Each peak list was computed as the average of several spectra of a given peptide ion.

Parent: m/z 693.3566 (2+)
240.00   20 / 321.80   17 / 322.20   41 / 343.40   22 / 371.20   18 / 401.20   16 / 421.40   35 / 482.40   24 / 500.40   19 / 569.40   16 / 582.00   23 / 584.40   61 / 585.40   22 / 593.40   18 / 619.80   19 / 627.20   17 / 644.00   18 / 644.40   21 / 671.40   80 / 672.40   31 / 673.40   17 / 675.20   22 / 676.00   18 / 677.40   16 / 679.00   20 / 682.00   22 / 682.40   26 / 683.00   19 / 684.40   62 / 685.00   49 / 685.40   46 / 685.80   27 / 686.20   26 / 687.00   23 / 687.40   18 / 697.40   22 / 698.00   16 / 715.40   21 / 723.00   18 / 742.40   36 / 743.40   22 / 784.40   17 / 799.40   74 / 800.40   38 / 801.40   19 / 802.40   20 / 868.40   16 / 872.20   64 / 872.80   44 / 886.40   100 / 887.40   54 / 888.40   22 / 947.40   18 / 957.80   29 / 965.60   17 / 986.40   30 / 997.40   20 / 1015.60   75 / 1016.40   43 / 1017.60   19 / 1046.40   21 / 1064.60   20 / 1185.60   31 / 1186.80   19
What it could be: {"VTGLESGASYVFR": "confident, 99%"}
Calculated mass: 1384.6987 Da
Bonds covered: 10 of 12
Order taken from the database: G3-L4, F12-R13
Fragment matches: 322.20 y2 +FR; 421.40 y3 +V; 584.40 y4 +Y; 671.40 y5 +S; 742.40 y6 +A; 799.40 y7 +G; 886.40 y8 +S; 1015.60 y9 +E; 1185.60 y11 +GL; 593.40 y11 2+; 644.00 y12 2+ +T; 371.20 b4; 500.40 b5 +E; 644.40 b7 +SG; 715.40 b8 +A; 802.40 b9 +S; 965.60 b10 +Y; 1064.60 b11 +V; 868.40 y8-H2O; 569.40 b6-H2O; 697.40 b8-H2O; 784.40 b9-H2O; 947.40 b10-H2O; 684.40 p-H2O 2+; 585.40 y4 isotope; 672.40 y5 isotope; 743.40 y6 isotope; 800.40 y7 isotope; 887.40 y8 isotope; 1016.40 y9 isotope

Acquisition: Sample organism: Danio rerio. MS/MS fragmentation: CID. MS2 resolution: low (0.5 m/z tolerance).